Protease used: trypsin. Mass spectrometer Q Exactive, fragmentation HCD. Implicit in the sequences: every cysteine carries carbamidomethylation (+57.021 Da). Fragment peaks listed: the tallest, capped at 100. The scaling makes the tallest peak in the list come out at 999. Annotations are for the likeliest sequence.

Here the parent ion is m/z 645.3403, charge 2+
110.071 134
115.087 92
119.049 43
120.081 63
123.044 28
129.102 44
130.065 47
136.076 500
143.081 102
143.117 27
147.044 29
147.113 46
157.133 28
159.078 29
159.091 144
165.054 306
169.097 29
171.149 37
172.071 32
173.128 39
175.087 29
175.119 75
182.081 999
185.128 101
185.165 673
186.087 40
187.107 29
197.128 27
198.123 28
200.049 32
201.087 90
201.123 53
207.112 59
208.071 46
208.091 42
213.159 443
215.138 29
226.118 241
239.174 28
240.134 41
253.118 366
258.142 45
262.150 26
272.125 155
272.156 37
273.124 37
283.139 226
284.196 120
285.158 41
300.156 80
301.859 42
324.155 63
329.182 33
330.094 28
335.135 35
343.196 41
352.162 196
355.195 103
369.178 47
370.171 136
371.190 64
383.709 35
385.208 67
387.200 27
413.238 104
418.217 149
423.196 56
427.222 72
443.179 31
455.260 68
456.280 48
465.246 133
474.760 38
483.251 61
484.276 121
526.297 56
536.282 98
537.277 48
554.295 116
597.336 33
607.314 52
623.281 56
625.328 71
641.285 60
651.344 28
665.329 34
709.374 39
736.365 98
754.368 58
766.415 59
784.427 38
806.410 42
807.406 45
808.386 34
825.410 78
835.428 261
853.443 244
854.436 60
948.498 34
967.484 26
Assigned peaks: 115.09 internal AA-CO, 136.08 immonium Y, 143.08 internal AA, 157.13 internal IA-CO, 169.10 internal AP, 173.13 internal SI-CO, 182.08 y1, 185.13 internal IA, 185.17 a2, 186.09 internal QG, 198.12 internal PQ-CO, 201.09 internal AE, 201.12 internal SI, 213.16 b2, 226.12 internal PQ, 253.12 y2, 272.13 internal AEA, 283.14 internal PQG, 284.20 b3, 324.16 y3, 329.18 internal GSIA, 343.20 internal SIAA, 369.18 internal AEAP, 370.17 internal PQGS, 385.21 internal IAEA, 413.24 b4, 456.28 a5, 484.28 b5, 554.30 internal PQGSIA, 766.42 b8, 806.41 y8, 835.43 b9-H2O, 853.44 b9
Match: VIAEAPQGSIAAY
Match confidence: 0.99
Molecular formula: C58H92N14O19
Explained intensity: 59%
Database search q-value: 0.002
Precursor neutral mass: 1288.666 Da
Cleavage: one end was not made by the enzyme
Stretches of unproven order: V1-I2, P6-G8